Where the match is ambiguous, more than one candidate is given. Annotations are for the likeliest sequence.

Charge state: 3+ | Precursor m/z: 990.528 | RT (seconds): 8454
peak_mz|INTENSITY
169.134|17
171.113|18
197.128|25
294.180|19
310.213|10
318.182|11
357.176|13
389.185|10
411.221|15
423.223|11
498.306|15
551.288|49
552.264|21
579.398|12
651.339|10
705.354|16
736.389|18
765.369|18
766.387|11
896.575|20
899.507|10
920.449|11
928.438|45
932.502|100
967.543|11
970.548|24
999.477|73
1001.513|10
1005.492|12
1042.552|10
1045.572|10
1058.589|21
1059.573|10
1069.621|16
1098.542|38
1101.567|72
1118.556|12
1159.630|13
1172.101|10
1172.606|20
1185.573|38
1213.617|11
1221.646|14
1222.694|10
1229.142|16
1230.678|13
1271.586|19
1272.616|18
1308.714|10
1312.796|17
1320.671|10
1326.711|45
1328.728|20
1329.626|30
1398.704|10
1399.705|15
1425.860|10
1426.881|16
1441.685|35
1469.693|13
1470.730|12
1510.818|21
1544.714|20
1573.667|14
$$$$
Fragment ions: 294.18 (y2 +FK), 423.22 (y3 +E), 552.26 (y4 +E), 651.34 (y5 +V), 765.37 (y6 +N), 928.44 (y7 +Y), 999.48 (y8 +A), 1098.54 (y9 +V), 1185.57 (y10 +S), 1272.62 (y11 +S), 1329.63 (y12 +G), 1544.71 (y15 +GGT), 1172.10 (y22++), 1326.71 (y25++ +PVI), 171.11 (b2 +IG), 318.18 (b3 +F), 896.58 (b8), 1312.80 (b12), 1425.86 (b13 +L), 1469.69 (y14-H2O), 310.21 (internal PVI), 579.40 (internal PVILR), 1172.61 (y22++ isotope)
Hits:
  IGFPVILRPAFTLGGTGSSVAYNVEEFK | near certain
Modified residues: none
Formula: C139H213N33O39
Theoretical neutral mass: 2968.5698 Da
Explained intensity: 41%
Bond coverage: 17 of 27
Protein: Carbamoyl phosphate synthase large chain, N-terminal section (carB1, O67869)
Protein positions: 162-189
Neutral mass: 2968.562 Da

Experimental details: Sample source (organism): Aquifex aeolicus. Protease used: trypsin. MS/MS on Q Exactive, fragmentation by HCD.